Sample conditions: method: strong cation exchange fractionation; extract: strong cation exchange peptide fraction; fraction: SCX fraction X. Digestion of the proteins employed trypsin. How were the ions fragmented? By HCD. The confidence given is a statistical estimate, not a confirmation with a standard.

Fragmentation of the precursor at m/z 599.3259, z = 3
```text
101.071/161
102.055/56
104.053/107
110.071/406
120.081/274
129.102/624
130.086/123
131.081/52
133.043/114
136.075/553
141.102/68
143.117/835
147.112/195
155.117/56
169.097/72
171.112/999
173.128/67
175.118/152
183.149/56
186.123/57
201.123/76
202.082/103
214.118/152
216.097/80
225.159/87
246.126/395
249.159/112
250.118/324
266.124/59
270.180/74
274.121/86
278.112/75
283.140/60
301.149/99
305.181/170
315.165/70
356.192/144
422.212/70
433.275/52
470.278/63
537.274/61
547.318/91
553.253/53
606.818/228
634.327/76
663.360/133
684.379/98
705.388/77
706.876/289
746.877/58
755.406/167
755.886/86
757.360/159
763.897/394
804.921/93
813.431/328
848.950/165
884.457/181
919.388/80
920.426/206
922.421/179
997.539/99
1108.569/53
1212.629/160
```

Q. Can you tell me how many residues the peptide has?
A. The peptide is 17 residues long.

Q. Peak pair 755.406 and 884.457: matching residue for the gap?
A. The two peaks differ by 129.051; this matches glutamate (E), residue mass 129.043.

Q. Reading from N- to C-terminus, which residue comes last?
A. K = lysine.

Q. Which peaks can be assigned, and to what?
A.
101.071,imm(Q)
102.055,imm(E)
110.071,imm(H)
129.102,y1-H2O
130.086,y1-NH3
143.117,a2
147.112,y1
171.112,b2
173.128,SL-CO internal
186.123,KG internal
201.123,SL internal
202.082,NS internal
214.118,VN internal
216.097,SQ internal
270.180,b3
283.140,VNS-H2O internal
301.149,VNS internal
305.181,y3
315.165,NSL internal
433.275,y4
547.318,y5
606.818,y11++
663.360,y12++
684.379,y6
706.876,y13++
755.406,y7
763.897,y14++
804.921,y15-NH3++
813.431,y15++
848.950,y16++
884.457,y8
997.539,y9
1108.569,y10-NH3
1212.629,y11

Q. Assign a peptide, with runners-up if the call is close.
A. {"VAVNSLSQLEAHNKGTK": 0.99}

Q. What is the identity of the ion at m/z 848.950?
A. mz=848.950; ion=y16++; description=the last 16 residues (AVNSLSQLEAHNKGTK), charge 2+

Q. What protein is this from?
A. Zinc finger protein 385A (ZNF385A, Q96PM9), residues 208 to 224.

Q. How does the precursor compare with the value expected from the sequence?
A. Error in ppm: -1.6 (calculated m/z 599.3269).

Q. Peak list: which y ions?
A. y1, y3, y4, y5, y6, y7, y8, y9, y11, y12, y13, y14, y15 and y16.